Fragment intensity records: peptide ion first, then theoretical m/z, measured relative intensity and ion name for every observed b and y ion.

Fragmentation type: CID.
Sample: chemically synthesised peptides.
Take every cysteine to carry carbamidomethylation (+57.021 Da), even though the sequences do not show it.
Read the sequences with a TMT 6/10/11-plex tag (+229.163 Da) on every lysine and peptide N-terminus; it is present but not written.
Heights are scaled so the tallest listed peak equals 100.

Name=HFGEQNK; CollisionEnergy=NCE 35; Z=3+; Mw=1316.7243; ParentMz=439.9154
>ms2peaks
(245.663, 2.00) [y2(2+)] (257.652, 4.00) [b2(2+)] (286.163, 15.00) [b3(2+)] (309.692, 12.00) [y3(2+)] (350.684, 45.00) [b4(2+)] (367.229, 37.01) [b1] (374.214, 6.00) [y4(2+)] (376.276, 54.00) [y1]
(402.724, 4.00) [y5(2+)] (414.714, 100.00) [b5(2+)] (471.735, 56.01) [b6(2+)] (476.258, 24.00) [y6(2+)] (490.319, 79.00) [y2] (514.298, 15.00) [b2] (571.319, 77.98) [b3] (618.377, 18.99) [y3]
(700.362, 34.01) [b4] (747.420, 2.00) [y4] (804.441, 2.00) [y5] (828.420, 3.00) [b5]

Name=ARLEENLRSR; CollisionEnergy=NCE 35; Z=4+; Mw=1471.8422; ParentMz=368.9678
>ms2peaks
(131.579, 3.00) [y2(2+)] (140.089, 3.00) [y3(3+)] (175.119, 14.00) [y1] (209.630, 2.00) [y3(2+)] (229.158, 20.00) [b2(2+)] (262.151, 28.00) [y2] (266.172, 8.00) [y4(2+)] (285.700, 4.00) [b3(2+)]
(301.207, 8.00) [b1] (301.826, 3.00) [y7(3+)] (323.193, 37.99) [y5(2+)] (339.521, 5.00) [y8(3+)] (350.221, 52.00) [b4(2+)] (387.714, 39.99) [y6(2+)] (391.555, 3.00) [y9(3+)] (404.573, 26.00) [b8(3+)]
(414.742, 29.00) [b5(2+)] (418.252, 2.00) [y3] (433.584, 30.00) [b9(3+)] (452.236, 37.99) [y7(2+)] (471.764, 100.00) [b6(2+)] (508.778, 17.00) [y8(2+)] (528.306, 17.00) [b7(2+)] (570.393, 1.00) [b3]

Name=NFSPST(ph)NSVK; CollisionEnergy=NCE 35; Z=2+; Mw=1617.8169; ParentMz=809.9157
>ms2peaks
(344.213, 6.00) [b1] (376.276, 21.00) [y1] (472.736, 2.00) [y6(2+)] (475.344, 4.00) [y2] (491.282, 9.00) [b2] (562.376, 6.00) [y3] (564.779, 1.00) [y8(2+)] (578.314, 22.00) [b3]
(638.313, 2.00) [y9(2+)] (675.366, 5.00) [b4] (676.419, 28.00) [y4] (762.398, 100.00) [b5] (857.433, 2.00) [y5] (943.412, 6.00) [b6] (944.465, 7.00) [y6] (1041.518, 12.00) [y7]
(1057.455, 3.00) [b7] (1128.550, 6.00) [y8] (1243.556, 4.00) [b9] (1275.618, 2.00) [y9]

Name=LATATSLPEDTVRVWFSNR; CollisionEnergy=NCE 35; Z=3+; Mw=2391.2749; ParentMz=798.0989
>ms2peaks
(343.254, 20.87) [b1] (376.194, 19.78) [y3] (404.709, 1.10) [y6(2+)] (414.291, 13.18) [b2] (482.759, 3.30) [y7(2+)] (515.339, 12.08) [b3] (523.262, 7.69) [y4] (532.293, 3.30) [y8(2+)]
(582.817, 100.00) [y9(2+)] (586.376, 15.38) [b4] (640.331, 29.66) [y10(2+)] (687.424, 16.48) [b5] (704.852, 8.79) [y11(2+)] (709.342, 16.48) [y5] (753.378, 29.66) [y12(2+)] (774.456, 26.37) [b6]
(808.410, 14.28) [y6] (809.920, 9.89) [y13(2+)] (842.478, 9.89) [b14(2+)] (853.436, 10.99) [y14(2+)] (887.540, 27.47) [b7] (903.960, 19.78) [y15(2+)] (935.517, 14.28) [b15(2+)] (939.479, 24.17) [y16(2+)]
(964.511, 4.39) [y7] (984.593, 4.39) [b8] (990.003, 17.58) [y17(2+)] (1009.051, 8.79) [b16(2+)] (1025.521, 35.16) [y18(2+)] (1052.568, 10.99) [b17(2+)] (1063.580, 3.30) [y8] (1109.589, 41.75) [b18(2+)]
(1113.635, 8.79) [b9] (1164.627, 5.49) [y9] (1228.662, 24.17) [b10] (1279.654, 1.10) [y10] (1329.710, 1.10) [b11] (1428.778, 1.10) [b12] (1505.750, 1.10) [y12]

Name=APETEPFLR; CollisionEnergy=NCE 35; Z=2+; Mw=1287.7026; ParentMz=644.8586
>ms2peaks
(301.207, 40.99) [b1] (494.759, 2.00) [y8(2+)] (527.303, 22.00) [b3] (532.324, 100.00) [y4] (628.350, 5.00) [b4] (661.367, 2.00) [y5] (757.393, 96.00) [b5] (762.414, 21.00) [y6]
(891.457, 1.00) [y7] (988.510, 93.99) [y8] (1001.514, 12.00) [b7] (1114.598, 15.00) [b8]

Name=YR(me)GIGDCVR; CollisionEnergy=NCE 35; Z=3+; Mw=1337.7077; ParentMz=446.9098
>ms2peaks
(175.119, 17.00) [y1] (274.187, 13.00) [y2] (275.126, 3.00) [y4(2+)] (282.179, 13.00) [b2(2+)] (303.637, 2.00) [y5(2+)] (310.690, 9.00) [b3(2+)] (360.179, 3.00) [y6(2+)] (367.232, 3.00) [b4(2+)]
(393.234, 7.00) [b1] (395.742, 6.00) [b5(2+)] (434.218, 56.01) [y3] (453.256, 100.00) [b6(2+)] (533.271, 79.98) [b7(2+)] (549.245, 5.00) [y4] (582.805, 37.99) [b8(2+)] (606.266, 36.01) [y5]
(620.372, 1.00) [b3] (719.350, 6.00) [y6] (776.372, 8.00) [y7]